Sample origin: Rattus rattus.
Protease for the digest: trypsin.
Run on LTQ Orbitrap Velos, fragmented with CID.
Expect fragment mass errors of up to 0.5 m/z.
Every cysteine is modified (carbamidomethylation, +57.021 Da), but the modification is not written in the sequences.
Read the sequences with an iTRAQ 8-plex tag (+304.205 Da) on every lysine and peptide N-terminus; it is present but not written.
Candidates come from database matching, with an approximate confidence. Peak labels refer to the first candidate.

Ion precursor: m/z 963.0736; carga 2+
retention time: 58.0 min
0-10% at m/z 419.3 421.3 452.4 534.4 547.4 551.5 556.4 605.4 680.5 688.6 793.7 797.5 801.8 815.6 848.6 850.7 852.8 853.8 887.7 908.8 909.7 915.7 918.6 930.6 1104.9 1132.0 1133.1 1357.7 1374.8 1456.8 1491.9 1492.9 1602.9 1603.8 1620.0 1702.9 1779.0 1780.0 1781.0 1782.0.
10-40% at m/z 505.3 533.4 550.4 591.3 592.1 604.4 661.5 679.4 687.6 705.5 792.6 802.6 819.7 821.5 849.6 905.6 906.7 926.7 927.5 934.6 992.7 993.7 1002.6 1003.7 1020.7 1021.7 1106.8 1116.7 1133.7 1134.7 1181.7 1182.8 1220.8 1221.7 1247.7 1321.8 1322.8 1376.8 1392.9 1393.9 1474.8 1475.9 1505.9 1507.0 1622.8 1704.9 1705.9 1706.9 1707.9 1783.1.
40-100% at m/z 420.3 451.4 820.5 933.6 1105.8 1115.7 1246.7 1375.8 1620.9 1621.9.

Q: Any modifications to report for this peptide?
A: Modifications to report: none.

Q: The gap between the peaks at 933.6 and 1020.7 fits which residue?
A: gap=87.1; residue=serine (S); residue mass=87.0

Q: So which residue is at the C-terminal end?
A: Lysine, i.e. K.

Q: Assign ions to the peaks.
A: 451.4 = y(1) +K, 550.4 = y(2) +V, 679.4 = y(3) +E, 792.6 = y(4) +I, 905.6 = y(5) +L, 992.7 = y(6) +S, 1105.8 = y(7) +L, 1220.8 = y(8) +D, 1321.8 = y(9) +T, 1392.9 = y(10) +A, 1505.9 = y(11) +L, 420.3 = b(1) +D, 533.4 = b(2) +L, 604.4 = b(3) +A, 705.5 = b(4) +T, 820.5 = b(5) +D, 933.6 = b(6) +L, 1020.7 = b(7) +S, 1133.7 = b(8) +L, 1246.7 = b(9) +I, 1375.8 = b(10) +E, 1474.8 = b(11) +V, 887.7 = y(5)-H2O, 1374.8 = y(10)-H2O, 802.6 = b(5)-H2O, 915.7 = b(6)-H2O, 1002.6 = b(7)-H2O, 1115.7 = b(8)-H2O, 1357.7 = b(10)-H2O, 1456.8 = b(11)-H2O, 505.3 = a(2), 661.5 = y(3)-H2O or y(9)^2, 421.3 = b(1) M+1, 452.4 = y(1) M+1, 534.4 = b(2) M+1, 551.5 = y(2) M+1, 605.4 = b(3) M+1, 680.5 = y(3) M+1, 793.7 = y(4) M+1, 821.5 = b(5) M+1, 906.7 = y(5) M+1, 934.6 = b(6) M+1, 993.7 = y(6) M+1, 1003.7 = b(7)-H2O M+1, 1021.7 = b(7) M+1, 1106.8 = y(7) M+1, 1116.7 = b(8)-H2O M+1, 1134.7 = b(8) M+1, 1221.7 = y(8) M+1, 1247.7 = b(9) M+1, 1322.8 = y(9) M+1, 1376.8 = b(10) M+1, 1393.9 = y(10) M+1, 1475.9 = b(11) M+1, 1507.0 = y(11) M+1

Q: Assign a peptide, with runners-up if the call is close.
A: DLATDLSLIEVK, probability 0.99

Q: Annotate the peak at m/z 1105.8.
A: Peak at m/z 1105.8, assigned y(7): the last 7 residues (LSLIEVK), charge 1+.

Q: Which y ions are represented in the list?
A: y1, y2, y3, y4, y5, y6, y7, y8, y9, y10 and y11.